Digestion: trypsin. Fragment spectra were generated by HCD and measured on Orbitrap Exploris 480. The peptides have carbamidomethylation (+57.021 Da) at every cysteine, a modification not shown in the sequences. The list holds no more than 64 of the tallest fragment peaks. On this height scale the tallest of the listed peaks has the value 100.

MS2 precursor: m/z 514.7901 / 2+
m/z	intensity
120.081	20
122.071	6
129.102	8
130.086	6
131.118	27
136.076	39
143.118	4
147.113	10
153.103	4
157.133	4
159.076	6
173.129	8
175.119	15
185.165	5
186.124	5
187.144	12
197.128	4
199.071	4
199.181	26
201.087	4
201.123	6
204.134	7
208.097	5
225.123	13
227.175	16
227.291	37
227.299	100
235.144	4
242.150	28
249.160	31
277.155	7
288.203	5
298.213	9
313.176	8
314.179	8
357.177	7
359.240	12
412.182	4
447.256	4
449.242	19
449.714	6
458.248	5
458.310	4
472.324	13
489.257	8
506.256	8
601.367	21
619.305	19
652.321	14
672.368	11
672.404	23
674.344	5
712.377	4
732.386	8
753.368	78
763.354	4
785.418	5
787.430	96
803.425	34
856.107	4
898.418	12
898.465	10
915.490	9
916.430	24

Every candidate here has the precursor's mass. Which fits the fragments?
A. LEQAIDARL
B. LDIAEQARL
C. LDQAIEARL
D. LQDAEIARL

Best fit: D
The matched b and y ions number 5 for A, 5 for B, 8 for C and 11 for D.

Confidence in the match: 99%
Identified fragments: y7 = 787.430, b2 = 242.150, y6 = 672.404, y5 = 601.367, b8^2 = 449.242, y4 = 472.324, b2-17 = 225.123, y3 = 359.240, y8-17 = 898.465, y8 = 915.490, b3 = 357.177, y2 = 288.203, y8^2 = 458.248